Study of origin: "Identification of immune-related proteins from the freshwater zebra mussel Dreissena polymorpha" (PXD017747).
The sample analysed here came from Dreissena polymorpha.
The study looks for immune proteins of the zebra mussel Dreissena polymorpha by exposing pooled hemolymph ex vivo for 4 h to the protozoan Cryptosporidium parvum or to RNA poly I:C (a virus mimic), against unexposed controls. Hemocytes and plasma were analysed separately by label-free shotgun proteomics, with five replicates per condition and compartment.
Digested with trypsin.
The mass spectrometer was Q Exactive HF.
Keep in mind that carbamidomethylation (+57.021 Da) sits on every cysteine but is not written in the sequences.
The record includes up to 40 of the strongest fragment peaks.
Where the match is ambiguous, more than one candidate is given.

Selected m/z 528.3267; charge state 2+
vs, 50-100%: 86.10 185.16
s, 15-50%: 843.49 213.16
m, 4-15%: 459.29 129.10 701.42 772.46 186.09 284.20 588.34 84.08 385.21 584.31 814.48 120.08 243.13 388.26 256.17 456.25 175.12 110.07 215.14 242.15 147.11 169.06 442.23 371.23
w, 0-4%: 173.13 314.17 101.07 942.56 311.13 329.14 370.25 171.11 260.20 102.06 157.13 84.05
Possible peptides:
1) IVAAIEAQLK - 99%
Monoisotopic mass: 1054.6386 Da; Mass error: +0.2 ppm; Explained intensity: 88%; Backbone bonds with an ion: 9 of 9; Protein: Selenoprotein W (DPMN_071657, A0A9D4BVY1); Organism: Dreissena polymorpha; Measured neutral mass: 1054.639 Da
Interpreted peaks: immonium E-H2O 84.05, immonium K-NH3 84.08, immonium L/I 86.10, immonium Q 101.07, immonium E 102.06, y1-H2O 129.10, y1 147.11, VA internal 171.11, a2 185.16, b2 213.16, IE-CO internal 215.14, QL internal 242.15, IE internal 243.13, AAI internal 256.17, y2 260.20, b3 284.20, EAQ-H2O internal 311.13, AIE internal 314.17, EAQ internal 329.14, y3-H2O 370.25, y3-NH3 371.23, AAIE internal 385.21, y3 388.26, IEAQ internal 442.23, y4 459.29, y5 588.34, y6 701.42, y7 772.46, y8 843.49, y9 942.56